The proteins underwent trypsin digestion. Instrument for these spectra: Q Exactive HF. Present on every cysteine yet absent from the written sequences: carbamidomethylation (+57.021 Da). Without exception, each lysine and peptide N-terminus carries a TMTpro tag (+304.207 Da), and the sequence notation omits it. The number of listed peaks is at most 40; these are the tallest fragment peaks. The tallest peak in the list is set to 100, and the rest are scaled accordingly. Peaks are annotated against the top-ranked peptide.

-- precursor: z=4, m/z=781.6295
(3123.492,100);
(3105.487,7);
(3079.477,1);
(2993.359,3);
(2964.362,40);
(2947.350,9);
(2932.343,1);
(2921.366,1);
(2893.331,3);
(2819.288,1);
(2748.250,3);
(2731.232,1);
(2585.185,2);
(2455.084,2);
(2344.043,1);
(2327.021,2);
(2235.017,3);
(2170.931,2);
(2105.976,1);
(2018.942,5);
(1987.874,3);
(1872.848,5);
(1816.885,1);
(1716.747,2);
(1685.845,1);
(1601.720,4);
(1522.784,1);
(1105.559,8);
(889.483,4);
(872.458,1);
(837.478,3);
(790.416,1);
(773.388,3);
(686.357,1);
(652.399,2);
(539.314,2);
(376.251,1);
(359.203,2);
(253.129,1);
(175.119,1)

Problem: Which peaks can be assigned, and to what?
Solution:
y1 +R	175.119
y3 +PS	359.203
y7	790.416
y8 +V	889.483
y10 +SE	1105.559
y14	1601.720
y15 +D	1716.747
y16 +R	1872.848
y17 +D	1987.874
y21	2344.043
y23 +LQ	2585.185
y24 +Y	2748.250
b1 +A	376.251
b2 +Y	539.314
b3 +L	652.399
b5 +QG	837.478
b11	1522.784
b12 +Y	1685.845
b13 +M	1816.885
b15 +SD	2018.942
b16 +S	2105.976
b17 +E	2235.017
y6-NH3	686.357
y7-NH3	773.388
y8-NH3	872.458
y19-NH3	2170.931
y21-NH3	2327.021
y22-NH3	2455.084
y24-NH3	2731.232
b24-NH3	2932.343
precursor	3123.492

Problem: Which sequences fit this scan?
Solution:
#1 AYLQGVAEDRDYMSDSEVSSTRPSR - 99%

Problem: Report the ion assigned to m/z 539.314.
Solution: Identity of m/z 539.314: b2 - the first 2 residues (AY), charge 1+.

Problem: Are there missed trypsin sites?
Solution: 1 (after R10).

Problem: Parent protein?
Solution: Protein piccolo (Pclo, Q9JKS6), residues 3768 to 3792.

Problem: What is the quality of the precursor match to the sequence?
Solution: The theoretical m/z is 781.6298, which gives an error of -0.3 ppm.